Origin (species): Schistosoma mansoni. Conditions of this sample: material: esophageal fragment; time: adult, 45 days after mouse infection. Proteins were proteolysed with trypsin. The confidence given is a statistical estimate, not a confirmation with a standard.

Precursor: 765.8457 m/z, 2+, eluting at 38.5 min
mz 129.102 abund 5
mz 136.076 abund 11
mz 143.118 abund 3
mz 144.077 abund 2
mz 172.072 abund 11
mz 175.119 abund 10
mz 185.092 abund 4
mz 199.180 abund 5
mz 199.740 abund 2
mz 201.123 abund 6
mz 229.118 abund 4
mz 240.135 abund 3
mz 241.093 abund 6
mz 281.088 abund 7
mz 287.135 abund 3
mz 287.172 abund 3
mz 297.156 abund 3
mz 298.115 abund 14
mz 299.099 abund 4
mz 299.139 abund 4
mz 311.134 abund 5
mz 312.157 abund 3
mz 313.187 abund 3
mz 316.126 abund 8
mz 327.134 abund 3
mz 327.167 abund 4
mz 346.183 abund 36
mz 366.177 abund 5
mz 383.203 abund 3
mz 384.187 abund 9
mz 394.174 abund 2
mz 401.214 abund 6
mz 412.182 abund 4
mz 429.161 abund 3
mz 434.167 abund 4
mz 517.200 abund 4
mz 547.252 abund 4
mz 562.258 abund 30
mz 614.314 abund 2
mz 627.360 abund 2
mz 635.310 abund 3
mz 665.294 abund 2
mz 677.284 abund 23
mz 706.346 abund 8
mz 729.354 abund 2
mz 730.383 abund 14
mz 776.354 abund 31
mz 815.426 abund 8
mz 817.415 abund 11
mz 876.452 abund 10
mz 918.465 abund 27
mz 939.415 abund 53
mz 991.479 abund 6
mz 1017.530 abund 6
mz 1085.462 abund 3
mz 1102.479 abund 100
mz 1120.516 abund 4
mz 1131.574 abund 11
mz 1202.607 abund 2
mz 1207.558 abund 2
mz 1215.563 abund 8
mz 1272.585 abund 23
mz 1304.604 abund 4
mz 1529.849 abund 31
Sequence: NGSGIYYVDTDGNR
Est. probability: 0.99
Other possibilities: n/a
PTMs: none
Cleavages seen: 10 of 13
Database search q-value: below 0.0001
Protein match: Proteasome subunit beta (A0A5K4F079)
Protein positions: 169-182
Organism: Schistosoma mansoni
Observed mass: 1529.677 Da
Stretches of unproven order: N1-G2, T10-D11, G12-N13
Interpreted peaks:
136.076	Imm-Y
144.077	a2
172.072	b2
175.119	y1
241.093	b3-H2O
298.115	b4-H2O
299.099	b4-NH3
299.139	int. YY-CO
316.126	b4
327.134	int. YY
346.183	y3
412.182	b5-NH3
562.258	y5
677.284	y6
776.354	y7
939.415	y8
1085.462	y9-NH3
1102.479	y9
1215.563	y10
1272.585	y11
Looks chimeric with: DLTANVTSPSGVSQR, charge 2, m/z 766.39; its peaks: b2 229.118, b6 614.314, y7 730.383, y8 817.415, y9 918.465, y10 1017.530, y11 1131.574, y12 1202.607